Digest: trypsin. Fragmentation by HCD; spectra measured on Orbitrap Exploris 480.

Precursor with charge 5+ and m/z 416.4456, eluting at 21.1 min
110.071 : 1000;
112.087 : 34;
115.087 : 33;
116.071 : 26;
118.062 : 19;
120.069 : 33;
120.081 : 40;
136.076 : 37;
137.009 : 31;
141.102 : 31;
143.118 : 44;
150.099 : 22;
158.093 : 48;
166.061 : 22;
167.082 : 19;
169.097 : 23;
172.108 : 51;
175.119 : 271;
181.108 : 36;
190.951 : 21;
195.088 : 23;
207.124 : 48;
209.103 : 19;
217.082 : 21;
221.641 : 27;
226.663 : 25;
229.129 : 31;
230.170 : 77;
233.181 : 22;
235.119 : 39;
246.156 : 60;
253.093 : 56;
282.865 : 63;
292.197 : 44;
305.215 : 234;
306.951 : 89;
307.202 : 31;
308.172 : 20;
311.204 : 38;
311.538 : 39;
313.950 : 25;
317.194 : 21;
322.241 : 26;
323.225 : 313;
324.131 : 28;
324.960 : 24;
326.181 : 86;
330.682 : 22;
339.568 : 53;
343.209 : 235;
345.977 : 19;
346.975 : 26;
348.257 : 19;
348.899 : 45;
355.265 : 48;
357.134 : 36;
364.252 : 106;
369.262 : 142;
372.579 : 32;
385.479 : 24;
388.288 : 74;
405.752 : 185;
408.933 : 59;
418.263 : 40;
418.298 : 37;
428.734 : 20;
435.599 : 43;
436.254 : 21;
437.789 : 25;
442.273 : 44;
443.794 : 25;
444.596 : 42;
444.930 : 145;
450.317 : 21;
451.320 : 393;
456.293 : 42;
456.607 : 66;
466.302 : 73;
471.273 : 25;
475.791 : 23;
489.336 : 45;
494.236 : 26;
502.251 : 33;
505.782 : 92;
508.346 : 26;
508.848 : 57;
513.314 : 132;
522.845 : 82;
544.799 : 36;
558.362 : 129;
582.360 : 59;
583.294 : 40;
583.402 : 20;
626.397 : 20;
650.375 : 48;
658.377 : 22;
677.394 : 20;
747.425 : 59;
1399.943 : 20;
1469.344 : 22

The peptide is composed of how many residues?
A total of 10 residues.

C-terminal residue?
Lysine [K].

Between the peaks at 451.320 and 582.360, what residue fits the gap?
A residue mass of 131.040, that of methionine (M), matches the observed gap of 131.040.

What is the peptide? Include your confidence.
1. (tmtpro)-K(tmtpro)HGLAHDEMK(tmtpro) - 0.99

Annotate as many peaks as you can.
mz,ion
451.32,y1+
582.36,y2+
369.26,b1++
437.79,b2++
292.20,b2+++
466.30,b3++
311.20,b3+++
522.85,b4++
348.90,b4+++
558.36,b5++
372.58,b5+++
418.26,b6+++
456.61,b7+++
308.17,internal HGL
324.13,internal AHD
110.07,imm. H
305.22,cleaved tag
311.54,b3+++ isotope

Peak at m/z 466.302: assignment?
Ion: b3++. m/z: 466.302. Corresponds to the first 3 residues (KHG), charge 2+.

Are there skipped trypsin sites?
1, namely after K1.

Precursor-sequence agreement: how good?
The m/z should be 416.4458 in theory, so the error is -0.4 ppm.

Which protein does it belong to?
Thyroid hormone receptor-associated protein 3 (THRAP3, Q9Y2W1), residues 688 to 697.